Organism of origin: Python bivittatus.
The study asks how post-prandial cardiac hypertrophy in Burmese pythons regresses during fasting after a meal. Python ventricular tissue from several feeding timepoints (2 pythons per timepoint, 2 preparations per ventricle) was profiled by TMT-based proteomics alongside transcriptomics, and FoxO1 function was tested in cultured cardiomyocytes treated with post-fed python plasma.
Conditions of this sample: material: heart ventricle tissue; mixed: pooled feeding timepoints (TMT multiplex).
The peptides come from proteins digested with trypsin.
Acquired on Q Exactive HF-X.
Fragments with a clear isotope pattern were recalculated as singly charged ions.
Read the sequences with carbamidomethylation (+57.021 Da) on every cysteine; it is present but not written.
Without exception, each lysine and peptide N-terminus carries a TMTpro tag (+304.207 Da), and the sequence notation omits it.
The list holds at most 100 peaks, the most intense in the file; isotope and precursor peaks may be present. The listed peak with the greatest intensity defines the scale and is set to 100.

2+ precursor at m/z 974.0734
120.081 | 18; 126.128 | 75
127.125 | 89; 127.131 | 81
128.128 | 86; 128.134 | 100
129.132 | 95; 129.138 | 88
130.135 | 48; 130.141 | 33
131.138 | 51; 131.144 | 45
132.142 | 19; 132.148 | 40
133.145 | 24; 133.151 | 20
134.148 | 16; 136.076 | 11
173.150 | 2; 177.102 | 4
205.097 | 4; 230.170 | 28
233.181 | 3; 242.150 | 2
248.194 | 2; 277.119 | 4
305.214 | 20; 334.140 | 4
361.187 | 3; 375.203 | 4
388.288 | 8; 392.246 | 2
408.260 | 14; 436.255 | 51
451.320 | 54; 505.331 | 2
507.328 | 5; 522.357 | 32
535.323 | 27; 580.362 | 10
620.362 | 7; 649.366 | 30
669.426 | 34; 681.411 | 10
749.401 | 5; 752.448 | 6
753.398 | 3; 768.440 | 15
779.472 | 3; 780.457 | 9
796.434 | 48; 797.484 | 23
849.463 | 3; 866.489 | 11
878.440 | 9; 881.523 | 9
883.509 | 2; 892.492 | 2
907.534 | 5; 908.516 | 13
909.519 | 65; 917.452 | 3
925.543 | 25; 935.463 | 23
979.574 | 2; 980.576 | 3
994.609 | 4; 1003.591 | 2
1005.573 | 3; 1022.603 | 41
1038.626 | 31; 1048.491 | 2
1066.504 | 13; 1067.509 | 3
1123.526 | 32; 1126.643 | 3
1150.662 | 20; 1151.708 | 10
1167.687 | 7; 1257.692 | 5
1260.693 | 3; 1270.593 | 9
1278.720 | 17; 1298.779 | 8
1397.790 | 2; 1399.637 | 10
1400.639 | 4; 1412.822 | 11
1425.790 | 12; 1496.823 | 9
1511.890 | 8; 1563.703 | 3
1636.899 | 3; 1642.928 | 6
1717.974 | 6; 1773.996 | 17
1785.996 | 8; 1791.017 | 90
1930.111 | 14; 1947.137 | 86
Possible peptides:
1. MVNFLLQQFAK | 99%
Mods: only the fixed ones; Elemental formula: C79[13C]14H149N17[15N]4O21S; Mass error: +0.7 ppm; Bonds covered: 10 of 10; Protein match: Ankyrin-3 isoform X22 (ANK3, A0A9F5N0V8); Location: 745-755; Observed mass: 1946.132 Da; Residues whose order the peaks leave open: none
Peaks accounted for: 451.320 is y1, 522.357 is y2, 669.426 is y3, 797.484 is y4, 925.543 is y5, 1038.626 is y6, 1151.708 is y7, 1298.779 is y8, 1412.822 is y9, 1511.890 is y10, 436.255 is b1, 535.323 is b2, 649.366 is b3, 796.434 is b4, 909.519 is b5, 1022.603 is b6, 1150.662 is b7, 1278.720 is b8, 1425.790 is b9, 1496.823 is b10, 505.331 is y2-NH3, 779.472 is y4-H2O, 780.457 is y4-NH3, 908.516 is y5-NH3, 892.492 is b5-NH3, 1005.573 is b6-NH3, 408.260 is a1, 507.328 is a2, 768.440 is a4, 881.523 is a5, 994.609 is a6, 1397.790 is a9, 1947.137 is prec, 242.150 is int LQ, 361.187 is int VNF, 375.203 is int NFL, 120.081 is imm. F, 305.214 is cleaved tag, 126.128 is reporter ion, 127.125 is reporter ion, 127.131 is reporter ion, 128.128 is reporter ion, 128.134 is reporter ion, 129.132 is reporter ion, 129.138 is reporter ion, 130.135 is reporter ion, 130.141 is reporter ion, 131.138 is reporter ion, 131.144 is reporter ion, 132.142 is reporter ion, 132.148 is reporter ion, 133.145 is reporter ion, 133.151 is reporter ion, 134.148 is reporter ion